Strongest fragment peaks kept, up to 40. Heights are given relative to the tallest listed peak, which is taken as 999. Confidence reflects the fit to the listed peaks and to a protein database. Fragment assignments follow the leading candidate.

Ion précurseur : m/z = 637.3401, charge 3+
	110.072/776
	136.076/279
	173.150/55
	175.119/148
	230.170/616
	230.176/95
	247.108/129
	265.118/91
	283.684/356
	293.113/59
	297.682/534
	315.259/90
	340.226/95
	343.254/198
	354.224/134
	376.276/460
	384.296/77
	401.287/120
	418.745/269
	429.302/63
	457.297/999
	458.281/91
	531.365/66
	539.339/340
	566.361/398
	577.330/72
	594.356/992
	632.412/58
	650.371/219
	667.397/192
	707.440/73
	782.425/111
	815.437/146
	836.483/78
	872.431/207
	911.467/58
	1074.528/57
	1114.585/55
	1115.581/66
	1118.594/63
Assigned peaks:
  457.297 b2
  594.356 b3
  110.072 imm. H
  230.170 tag ion
  297.682 b3 2+
  376.276 y1
  566.361 a3
  539.339 y2
  136.076 imm. Y
  418.745 b5 2+
  650.371 y3-NH3
  343.254 b1
  667.397 y3
  354.224 b4 2+
  782.425 y4
  265.118 EY-CO internal
  315.259 a1
  836.483 b5
  707.440 b4
  577.330 b3-NH3
  429.302 a2
  293.113 EY internal
  911.467 y5
  1074.528 y6
Candidate peptides:
1) [TMT6plex]-INHLEYEDQYK[TMT6plex] 99%
Chemical formula: C81[13C]8H134N18[15N]2O26; Precursor error: -0.1 ppm; Bond coverage: 10 of 10; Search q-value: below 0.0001; Protein: Double-strand-break repair protein rad21 homolog (RAD21, O60216); Position in protein: 206-216; Residues whose order the peaks leave open: none

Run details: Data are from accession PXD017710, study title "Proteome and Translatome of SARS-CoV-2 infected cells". The sample was sourced from Homo sapiens. Conditions of this sample: run type: fraction series; material: cells; fraction: 3. Proteolysis was carried out with trypsin. Recorded with HCD fragmentation (instrument: Q Exactive HF).